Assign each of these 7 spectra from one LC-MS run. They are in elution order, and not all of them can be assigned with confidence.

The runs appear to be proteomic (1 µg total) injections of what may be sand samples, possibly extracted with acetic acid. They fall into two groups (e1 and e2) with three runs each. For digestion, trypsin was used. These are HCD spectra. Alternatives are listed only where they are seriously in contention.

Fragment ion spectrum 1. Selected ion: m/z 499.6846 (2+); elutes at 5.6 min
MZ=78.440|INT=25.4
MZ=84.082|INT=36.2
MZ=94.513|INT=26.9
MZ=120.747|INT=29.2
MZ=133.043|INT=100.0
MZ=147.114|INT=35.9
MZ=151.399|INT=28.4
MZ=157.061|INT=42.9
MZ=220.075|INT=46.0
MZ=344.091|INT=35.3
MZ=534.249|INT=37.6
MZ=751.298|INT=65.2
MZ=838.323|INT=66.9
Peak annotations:
a1: 133.04
a2: 220.08
y4: 534.25
y6: 751.30
y7: 838.32
Best match: C[Carbamidomethyl]SGC[Carbamidomethyl]C[Carbamidomethyl]QAR
Confidence: 85%
Alternatives: none
Mods: carbamidomethylation on C1, carbamidomethylation on C4 and carbamidomethylation on C5
Precursor error: +1.8 ppm
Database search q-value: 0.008
Neutral mass: 997.355 Da

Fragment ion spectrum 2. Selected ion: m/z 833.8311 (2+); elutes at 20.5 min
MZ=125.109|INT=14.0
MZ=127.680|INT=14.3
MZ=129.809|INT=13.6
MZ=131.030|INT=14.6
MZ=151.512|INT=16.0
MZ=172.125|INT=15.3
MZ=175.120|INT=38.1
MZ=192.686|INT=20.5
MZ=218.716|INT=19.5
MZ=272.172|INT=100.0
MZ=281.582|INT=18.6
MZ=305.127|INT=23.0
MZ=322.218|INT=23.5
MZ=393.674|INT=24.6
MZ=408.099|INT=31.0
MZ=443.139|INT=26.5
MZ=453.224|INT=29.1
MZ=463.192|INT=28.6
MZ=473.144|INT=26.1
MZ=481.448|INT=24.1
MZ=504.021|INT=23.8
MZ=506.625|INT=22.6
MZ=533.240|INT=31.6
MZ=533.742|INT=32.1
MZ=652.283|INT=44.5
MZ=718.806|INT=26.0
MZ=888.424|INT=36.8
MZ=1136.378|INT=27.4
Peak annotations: -
Best match: no reliable match
Neutral mass: 1665.648 Da

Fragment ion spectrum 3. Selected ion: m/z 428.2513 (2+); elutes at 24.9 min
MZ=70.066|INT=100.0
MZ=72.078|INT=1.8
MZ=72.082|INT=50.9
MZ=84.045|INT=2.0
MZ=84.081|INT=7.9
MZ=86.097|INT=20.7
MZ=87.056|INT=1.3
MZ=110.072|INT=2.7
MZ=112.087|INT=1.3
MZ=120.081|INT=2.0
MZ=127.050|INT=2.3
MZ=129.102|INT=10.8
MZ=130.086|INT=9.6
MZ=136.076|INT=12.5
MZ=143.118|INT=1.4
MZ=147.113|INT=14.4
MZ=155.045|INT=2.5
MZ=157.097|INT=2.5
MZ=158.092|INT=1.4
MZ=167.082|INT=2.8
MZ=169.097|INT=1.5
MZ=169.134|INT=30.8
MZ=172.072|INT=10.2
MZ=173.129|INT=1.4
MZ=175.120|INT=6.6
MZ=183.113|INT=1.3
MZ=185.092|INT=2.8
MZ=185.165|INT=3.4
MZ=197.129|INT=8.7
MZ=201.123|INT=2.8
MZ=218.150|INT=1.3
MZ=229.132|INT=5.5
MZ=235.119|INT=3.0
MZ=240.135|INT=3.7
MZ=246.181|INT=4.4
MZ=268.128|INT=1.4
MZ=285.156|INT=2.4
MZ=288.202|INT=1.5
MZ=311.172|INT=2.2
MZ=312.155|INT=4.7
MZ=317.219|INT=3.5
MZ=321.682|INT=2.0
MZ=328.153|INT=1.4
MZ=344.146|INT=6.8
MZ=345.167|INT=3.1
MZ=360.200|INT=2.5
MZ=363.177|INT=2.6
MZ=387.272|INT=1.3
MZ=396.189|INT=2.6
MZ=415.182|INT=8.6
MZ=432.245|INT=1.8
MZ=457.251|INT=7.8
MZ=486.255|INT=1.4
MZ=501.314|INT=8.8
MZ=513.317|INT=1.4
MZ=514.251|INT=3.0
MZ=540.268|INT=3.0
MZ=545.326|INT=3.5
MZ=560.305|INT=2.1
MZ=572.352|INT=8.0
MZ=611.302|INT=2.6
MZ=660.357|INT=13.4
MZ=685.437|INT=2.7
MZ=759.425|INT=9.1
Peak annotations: -
Best match: unknown
Neutral mass: 854.488 Da
Some peaks fit a peptide that may have been co-isolated: GNLANVIR, charge 2, m/z 428.75; its peaks: b2 172.07, y1 175.12, b3 285.16, y2 288.20, y3 387.27, y4 501.31, y5 572.35, y6 685.44

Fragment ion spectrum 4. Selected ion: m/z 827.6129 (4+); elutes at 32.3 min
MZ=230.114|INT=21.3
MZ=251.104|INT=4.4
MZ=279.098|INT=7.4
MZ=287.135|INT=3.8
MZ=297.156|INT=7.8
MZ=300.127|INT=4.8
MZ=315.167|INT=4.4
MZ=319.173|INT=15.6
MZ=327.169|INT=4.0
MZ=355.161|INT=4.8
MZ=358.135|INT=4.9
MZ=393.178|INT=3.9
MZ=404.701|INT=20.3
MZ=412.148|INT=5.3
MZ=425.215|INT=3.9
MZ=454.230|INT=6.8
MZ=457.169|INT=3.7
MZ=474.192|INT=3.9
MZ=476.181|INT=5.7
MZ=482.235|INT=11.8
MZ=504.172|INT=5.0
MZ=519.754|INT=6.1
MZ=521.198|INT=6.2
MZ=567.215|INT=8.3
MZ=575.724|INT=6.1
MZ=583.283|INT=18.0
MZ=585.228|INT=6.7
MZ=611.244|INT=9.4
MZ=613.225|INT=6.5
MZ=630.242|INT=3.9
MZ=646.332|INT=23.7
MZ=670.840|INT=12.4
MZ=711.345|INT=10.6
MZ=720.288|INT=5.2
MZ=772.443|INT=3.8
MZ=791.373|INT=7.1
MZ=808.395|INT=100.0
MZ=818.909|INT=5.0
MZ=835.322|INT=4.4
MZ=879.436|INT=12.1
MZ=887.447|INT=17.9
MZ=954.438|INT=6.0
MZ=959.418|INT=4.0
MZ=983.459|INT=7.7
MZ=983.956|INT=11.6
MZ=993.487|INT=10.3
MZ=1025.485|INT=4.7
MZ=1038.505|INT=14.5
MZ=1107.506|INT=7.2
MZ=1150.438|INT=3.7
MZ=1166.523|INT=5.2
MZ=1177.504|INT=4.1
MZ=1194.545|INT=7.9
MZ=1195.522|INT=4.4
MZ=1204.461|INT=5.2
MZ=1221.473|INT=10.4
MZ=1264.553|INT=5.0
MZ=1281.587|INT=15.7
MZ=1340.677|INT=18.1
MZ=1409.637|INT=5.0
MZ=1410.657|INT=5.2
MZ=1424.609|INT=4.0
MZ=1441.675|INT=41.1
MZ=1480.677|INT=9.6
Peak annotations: -
Best match: not identified
Neutral mass: 3306.422 Da

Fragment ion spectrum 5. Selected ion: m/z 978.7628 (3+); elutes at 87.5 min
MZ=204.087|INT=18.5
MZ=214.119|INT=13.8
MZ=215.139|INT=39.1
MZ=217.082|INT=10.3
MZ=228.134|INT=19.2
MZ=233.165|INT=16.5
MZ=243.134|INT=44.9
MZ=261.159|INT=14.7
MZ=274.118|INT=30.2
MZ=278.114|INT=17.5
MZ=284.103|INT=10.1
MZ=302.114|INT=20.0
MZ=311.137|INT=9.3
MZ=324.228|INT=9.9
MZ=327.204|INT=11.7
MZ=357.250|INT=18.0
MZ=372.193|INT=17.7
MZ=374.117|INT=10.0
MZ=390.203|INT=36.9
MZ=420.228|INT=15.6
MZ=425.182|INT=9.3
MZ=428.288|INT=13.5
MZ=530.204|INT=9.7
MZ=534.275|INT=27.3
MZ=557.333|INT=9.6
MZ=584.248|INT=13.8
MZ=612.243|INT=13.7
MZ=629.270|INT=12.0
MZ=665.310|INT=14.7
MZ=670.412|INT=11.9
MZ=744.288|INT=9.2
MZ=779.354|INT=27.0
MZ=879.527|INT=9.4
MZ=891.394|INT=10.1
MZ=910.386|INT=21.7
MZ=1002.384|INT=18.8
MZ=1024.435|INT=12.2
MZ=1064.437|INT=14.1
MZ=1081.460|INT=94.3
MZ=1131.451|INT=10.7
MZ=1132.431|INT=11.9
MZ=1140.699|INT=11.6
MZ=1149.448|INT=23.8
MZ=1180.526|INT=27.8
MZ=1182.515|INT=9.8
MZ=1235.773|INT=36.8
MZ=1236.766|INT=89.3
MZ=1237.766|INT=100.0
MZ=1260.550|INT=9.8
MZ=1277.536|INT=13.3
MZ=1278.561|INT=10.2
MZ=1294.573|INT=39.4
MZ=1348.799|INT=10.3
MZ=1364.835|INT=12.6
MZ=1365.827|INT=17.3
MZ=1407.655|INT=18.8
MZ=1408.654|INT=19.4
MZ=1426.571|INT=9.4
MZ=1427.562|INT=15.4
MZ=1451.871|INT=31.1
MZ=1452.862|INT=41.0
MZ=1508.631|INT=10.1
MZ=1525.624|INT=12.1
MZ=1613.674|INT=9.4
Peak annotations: -
Best match: unknown
Neutral mass: 2933.267 Da

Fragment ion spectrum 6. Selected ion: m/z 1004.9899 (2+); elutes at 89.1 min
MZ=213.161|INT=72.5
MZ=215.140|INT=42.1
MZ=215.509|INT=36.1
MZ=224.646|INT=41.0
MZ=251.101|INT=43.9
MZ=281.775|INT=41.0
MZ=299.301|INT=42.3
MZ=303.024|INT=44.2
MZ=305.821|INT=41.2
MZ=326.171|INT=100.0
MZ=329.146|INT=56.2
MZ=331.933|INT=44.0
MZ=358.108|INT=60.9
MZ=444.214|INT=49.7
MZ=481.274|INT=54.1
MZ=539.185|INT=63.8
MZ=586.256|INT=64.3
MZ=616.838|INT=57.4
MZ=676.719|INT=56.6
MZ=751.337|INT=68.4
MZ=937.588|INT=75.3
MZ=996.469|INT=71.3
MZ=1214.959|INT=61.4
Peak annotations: -
Best match: unidentified
Neutral mass: 2007.965 Da

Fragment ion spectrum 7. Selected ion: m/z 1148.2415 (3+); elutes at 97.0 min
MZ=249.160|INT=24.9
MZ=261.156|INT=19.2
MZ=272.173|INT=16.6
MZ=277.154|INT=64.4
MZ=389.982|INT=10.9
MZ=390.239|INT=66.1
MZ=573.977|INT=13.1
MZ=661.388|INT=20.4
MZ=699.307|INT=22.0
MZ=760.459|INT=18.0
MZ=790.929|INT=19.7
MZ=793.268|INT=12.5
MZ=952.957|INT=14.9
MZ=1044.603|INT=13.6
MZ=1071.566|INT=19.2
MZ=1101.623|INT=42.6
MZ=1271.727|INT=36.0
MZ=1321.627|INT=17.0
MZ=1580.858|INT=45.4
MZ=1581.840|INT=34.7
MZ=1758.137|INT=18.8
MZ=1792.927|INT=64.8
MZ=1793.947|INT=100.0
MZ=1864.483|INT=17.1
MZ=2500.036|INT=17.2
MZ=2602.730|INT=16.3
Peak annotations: -
Best match: unassigned
Neutral mass: 3441.703 Da